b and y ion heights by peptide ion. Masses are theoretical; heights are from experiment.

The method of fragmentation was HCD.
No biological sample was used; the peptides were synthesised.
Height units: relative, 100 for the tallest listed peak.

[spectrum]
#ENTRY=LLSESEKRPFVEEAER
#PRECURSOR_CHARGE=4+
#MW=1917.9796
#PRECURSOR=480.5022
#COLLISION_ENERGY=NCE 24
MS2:
(175.119 1) y1
(227.175 6) b2
(375.199 3) y3
(492.920 4) y12^3+
(504.241 3) y4
(535.934 2) y13^3+
(564.944 100) y14^3+
(602.639 65) y15^3+
(630.838 2) y10^2+
(633.284 2) y5
(738.876 5) y12^2+
(803.397 2) y13^2+
(846.913 1) y14^2+

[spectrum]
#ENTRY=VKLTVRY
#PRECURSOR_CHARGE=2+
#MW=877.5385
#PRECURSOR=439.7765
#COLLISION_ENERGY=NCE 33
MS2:
(228.171 7) b2
(338.182 1) y2
(341.255 3) b3
(390.242 15) y6^2+
(437.251 4) y3
(538.298 36) y4
(651.382 100) y5
(779.477 11) y6

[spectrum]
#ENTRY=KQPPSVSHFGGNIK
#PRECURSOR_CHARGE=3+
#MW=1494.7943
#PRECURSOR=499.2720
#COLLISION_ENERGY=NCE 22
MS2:
(147.113 2) y1
(257.161 4) b2
(386.709 3) y7^2+
(430.225 3) y8^2+
(431.233 3) b8^2+
(488.283 3) y5
(504.767 3) b9^2+
(571.801 6) y11^2+
(618.810 2) b12^2+
(620.328 100) y12^2+
(635.351 5) y6
(675.352 11) b13^2+
(684.357 4) y13^2+
(724.399 1) b7
(772.410 1) y7

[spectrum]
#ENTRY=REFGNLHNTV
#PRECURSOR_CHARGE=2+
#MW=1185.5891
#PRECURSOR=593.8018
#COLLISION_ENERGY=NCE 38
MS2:
(110.071 100) imm. H
(219.134 5) y2
(286.151 3) b2
(427.717 20) b7^2+
(433.219 2) b3
(470.236 3) y4
(484.738 24) b8^2+
(490.241 5) b4
(535.262 3) b9^2+
(604.284 52) b5
(717.368 81) b6
(854.427 15) b7
(968.470 2) b8

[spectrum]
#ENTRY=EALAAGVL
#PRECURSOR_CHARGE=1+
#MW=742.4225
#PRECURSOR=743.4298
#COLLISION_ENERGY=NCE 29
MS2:
(132.102 19) y1
(201.087 22) b2
(314.171 30) b3
(385.208 30) b4
(430.266 11) y5
(456.245 23) b5
(513.267 43) b6
(612.335 100) b7

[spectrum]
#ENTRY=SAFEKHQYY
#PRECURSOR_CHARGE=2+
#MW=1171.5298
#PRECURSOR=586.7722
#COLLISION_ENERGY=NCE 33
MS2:
(159.076 91) b2
(182.081 87) y1
(306.145 33) b3
(345.145 77) y2
(350.674 6) b6^2+
(414.704 91) b7^2+
(434.203 6) y6^2+
(435.187 17) b4
(473.203 10) y3
(496.235 33) b8^2+
(507.738 100) y7^2+
(543.256 32) y8^2+
(563.282 10) b5
(610.262 62) y4
(700.341 22) b6
(738.357 55) y5
(828.400 75) b7
(867.400 59) y6
(991.463 12) b8
(1014.468 59) y7

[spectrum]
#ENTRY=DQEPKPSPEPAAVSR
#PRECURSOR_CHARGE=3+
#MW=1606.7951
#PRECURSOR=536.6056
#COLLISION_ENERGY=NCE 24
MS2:
(244.093 37) b2
(262.151 2) y2
(300.677 100) y6^2+
(361.219 5) y3
(373.135 21) b3
(413.725 9) y8^2+
(432.257 16) y4
(440.214 5) b8^2+
(503.294 13) y5
(504.735 16) b9^2+
(505.767 4) y10^2+
(553.262 2) b10^2+
(569.814 4) y11^2+
(588.780 2) b11^2+
(600.346 86) y6
(618.341 40) y12^2+
(682.862 20) y13^2+
(729.389 4) y7
(782.368 11) b7
(826.442 2) y8
(1008.463 27) b9
(1010.527 7) y10

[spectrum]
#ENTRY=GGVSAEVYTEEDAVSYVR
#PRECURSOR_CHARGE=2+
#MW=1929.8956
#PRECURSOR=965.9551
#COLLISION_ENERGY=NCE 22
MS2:
(175.119 7) y1
(214.119 2) b3
(274.187 17) y2
(301.151 5) b4
(372.188 9) b5
(437.251 20) y3
(501.230 23) b6
(524.283 31) y4
(600.299 38) b7
(623.351 14) y5
(694.388 12) y6
(763.362 20) b8
(780.365 2) y13^2+
(809.415 12) y7
(815.883 1) y14^2+
(859.399 4) y15^2+
(864.410 10) b9
(938.458 26) y8
(993.452 6) b10
(1067.500 29) y9
(1122.495 5) b11
(1168.548 56) y10
(1237.522 4) b12
(1308.559 5) b13
(1331.611 100) y11
(1407.627 11) b14
(1430.680 38) y12
(1494.659 7) b15
(1559.722 25) y13
(1630.760 6) y14
(1657.723 4) b16
(1717.792 2) y15
(1756.791 3) b17

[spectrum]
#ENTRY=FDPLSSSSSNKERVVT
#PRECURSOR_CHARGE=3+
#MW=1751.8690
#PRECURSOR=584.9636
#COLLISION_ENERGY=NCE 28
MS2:
(120.066 7) y1
(219.134 5) y2
(263.103 23) b2
(553.794 3) y10^2+
(597.310 8) y11^2+
(603.346 3) y5
(640.826 62) y12^2+
(697.368 30) y13^2+
(745.894 100) y14^2+
(803.408 8) y15^2+
(1019.548 2) y9
(1280.644 3) y12

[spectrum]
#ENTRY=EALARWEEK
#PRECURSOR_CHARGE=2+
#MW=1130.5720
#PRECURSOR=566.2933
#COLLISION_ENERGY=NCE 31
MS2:
(147.113 63) y1
(201.087 44) b2
(276.155 68) y2
(314.171 10) b3
(374.193 1) y5^2+
(385.208 1) b4
(405.198 6) y3
(409.711 4) y6^2+
(466.253 42) y7^2+
(501.772 52) y8^2+
(541.309 19) b5
(591.277 14) y4
(727.389 16) b6
(747.378 18) y5
(818.416 60) y6
(856.431 100) b7
(931.500 54) y7
(985.474 69) b8
(1002.537 14) y8